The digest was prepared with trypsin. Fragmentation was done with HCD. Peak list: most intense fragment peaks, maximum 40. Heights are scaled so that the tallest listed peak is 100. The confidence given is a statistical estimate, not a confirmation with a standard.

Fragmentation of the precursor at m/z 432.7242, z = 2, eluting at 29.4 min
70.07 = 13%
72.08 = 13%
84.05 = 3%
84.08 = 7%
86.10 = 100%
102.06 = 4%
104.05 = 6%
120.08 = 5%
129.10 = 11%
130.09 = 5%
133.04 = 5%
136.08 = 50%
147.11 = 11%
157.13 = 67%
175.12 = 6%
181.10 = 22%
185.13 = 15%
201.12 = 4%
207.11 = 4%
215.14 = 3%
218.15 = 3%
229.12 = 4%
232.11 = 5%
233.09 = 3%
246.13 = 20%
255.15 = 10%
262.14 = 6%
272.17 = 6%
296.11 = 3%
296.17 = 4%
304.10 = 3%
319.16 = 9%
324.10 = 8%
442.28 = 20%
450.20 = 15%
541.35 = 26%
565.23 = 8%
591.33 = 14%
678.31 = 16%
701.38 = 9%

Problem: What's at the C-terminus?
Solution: Arginine [R].

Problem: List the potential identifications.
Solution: {"YC(+57.02)VGLPR": "confident, 99%"}

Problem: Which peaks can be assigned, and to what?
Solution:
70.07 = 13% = imm P
72.08 = 13% = imm V
84.05 = 3% = ?
84.08 = 7% = ?
86.10 = 100% = imm L/I
102.06 = 4% = ?
104.05 = 6% = ?
120.08 = 5% = ?
129.10 = 11% = ?
130.09 = 5% = ?
133.04 = 5% = imm C(cam)
136.08 = 50% = imm Y
147.11 = 11% = ?
157.13 = 67% = ?
175.12 = 6% = y1
181.10 = 22% = ?
185.13 = 15% = ?
201.12 = 4% = ?
207.11 = 4% = ?
215.14 = 3% = ?
218.15 = 3% = ?
229.12 = 4% = ?
232.11 = 5% = ?
233.09 = 3% = ?
246.13 = 20% = ?
255.15 = 10% = y2-NH3
262.14 = 6% = ?
272.17 = 6% = y2
296.11 = 3% = a2
296.17 = 4% = ?
304.10 = 3% = ?
319.16 = 9% = ?
324.10 = 8% = b2
442.28 = 20% = y4
450.20 = 15% = ?
541.35 = 26% = y5
565.23 = 8% = ?
591.33 = 14% = ?
678.31 = 16% = ?
701.38 = 9% = y6

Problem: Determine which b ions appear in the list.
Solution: b2.

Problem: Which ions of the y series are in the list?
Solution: y1, y2, y4, y5 and y6.